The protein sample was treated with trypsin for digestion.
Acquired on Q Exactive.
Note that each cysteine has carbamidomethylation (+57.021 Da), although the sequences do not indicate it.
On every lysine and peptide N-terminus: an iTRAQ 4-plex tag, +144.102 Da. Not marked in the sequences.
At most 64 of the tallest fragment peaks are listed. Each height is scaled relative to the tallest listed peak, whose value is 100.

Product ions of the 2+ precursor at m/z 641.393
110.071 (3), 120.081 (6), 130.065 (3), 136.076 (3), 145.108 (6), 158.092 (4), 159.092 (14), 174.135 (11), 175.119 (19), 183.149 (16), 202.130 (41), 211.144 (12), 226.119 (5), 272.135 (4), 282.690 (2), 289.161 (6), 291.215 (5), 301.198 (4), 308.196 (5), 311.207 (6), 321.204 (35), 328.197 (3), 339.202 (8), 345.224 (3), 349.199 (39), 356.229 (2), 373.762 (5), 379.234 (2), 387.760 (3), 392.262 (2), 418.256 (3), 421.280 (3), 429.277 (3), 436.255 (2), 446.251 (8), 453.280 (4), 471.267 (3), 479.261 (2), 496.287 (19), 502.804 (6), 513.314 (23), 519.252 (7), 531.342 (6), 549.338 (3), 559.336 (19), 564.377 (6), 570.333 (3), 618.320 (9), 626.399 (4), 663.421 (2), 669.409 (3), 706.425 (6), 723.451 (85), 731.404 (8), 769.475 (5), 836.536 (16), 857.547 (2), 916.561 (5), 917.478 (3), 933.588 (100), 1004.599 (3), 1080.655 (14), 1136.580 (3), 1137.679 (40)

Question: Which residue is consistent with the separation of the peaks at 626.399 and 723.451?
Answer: Measured gap 97.052 versus residue mass 97.053: a match to proline (P).

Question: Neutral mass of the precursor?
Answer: 1280.771 Da, calculated as (m/z − 1.00728) × 2.

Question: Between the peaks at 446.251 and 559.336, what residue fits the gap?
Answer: Difference 113.085, in line with leucine or isoleucine (L/I) (residue mass 113.084).

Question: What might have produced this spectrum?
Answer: GFPLPLPAGIR, probability 0.99

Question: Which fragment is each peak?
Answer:
mz,ion
933.588,y9
723.451,y7
202.130,b1
349.199,b2
321.204,a2
513.314,y5
496.287,y5-17
175.119,y1
559.336,b4
836.536,y8
183.149,PL-28 internal
1080.655,y10
211.144,PL internal
174.135,a1
446.251,b3
339.202,LPAG internal
120.081,immonium F
145.108,cleaved tag
531.342,a4
706.425,y7-17
226.119,PAG internal
916.561,y9-17
769.475,b6
308.196,PLP internal
158.092,y1-17
626.399,y6
549.338,PLPAGI internal
421.280,PLPL internal
345.224,y3
418.256,a3
328.197,y3-17
379.234,PLPA internal
436.255,PLPAG internal

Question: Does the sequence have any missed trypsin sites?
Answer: There are none.

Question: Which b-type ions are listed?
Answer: b1, b2, b3, b4 and b6.

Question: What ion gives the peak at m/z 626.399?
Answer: Peak m/z 626.399 -> y6: the last 6 residues (LPAGIR), charge 1+.

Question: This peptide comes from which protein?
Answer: Bactericidal permeability-increasing protein (Bpi, Q67E05), residues 451 to 461.